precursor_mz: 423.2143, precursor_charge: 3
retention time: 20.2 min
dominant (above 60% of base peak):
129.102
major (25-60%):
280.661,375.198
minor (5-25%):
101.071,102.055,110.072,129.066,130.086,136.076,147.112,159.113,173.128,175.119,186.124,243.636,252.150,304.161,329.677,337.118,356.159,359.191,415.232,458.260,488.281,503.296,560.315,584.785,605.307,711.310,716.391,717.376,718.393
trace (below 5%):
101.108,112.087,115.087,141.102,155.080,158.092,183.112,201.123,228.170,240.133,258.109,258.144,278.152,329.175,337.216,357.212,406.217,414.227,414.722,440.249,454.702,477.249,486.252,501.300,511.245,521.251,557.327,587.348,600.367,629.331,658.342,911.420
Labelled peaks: 175.12 = y1, 304.16 = y2, 375.20 = y3, 503.30 = y4, 252.15 = y4^2+, 560.32 = y5, 280.66 = y5^2+, 711.31 = y6, 356.16 = y6^2+, 911.42 = y8, 584.79 = y10^2+, 228.17 = b2, 357.21 = b3, 458.26 = b4, 557.33 = b5, 158.09 = y1-NH3, 243.64 = y4-NH3^2+, 440.25 = b4-H2O, 337.12 = int. C[Trioxidation]GK, 359.19 = int. KET, 101.11 = imm K, 102.06 = imm E, 112.09 = imm R-NH3
Best candidate: VKETVC[Trioxidation]GKAER
Confidence: probable, 90%
Mods: trioxidation on C6; Chemical formula: C50H90N16O20S; Intensity explained: 44%; Bonds covered: 10 of 10; Precursor neutral mass: 1266.621 Da

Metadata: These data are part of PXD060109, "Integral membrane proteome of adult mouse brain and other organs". Sample species: Mus musculus. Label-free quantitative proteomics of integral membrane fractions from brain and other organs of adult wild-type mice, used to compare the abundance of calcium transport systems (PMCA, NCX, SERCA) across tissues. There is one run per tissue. Sample details: genotype: wild type; material: lung; extract: integral membrane fraction (carbonate-extracted); time: adult. The protease used was trypsin.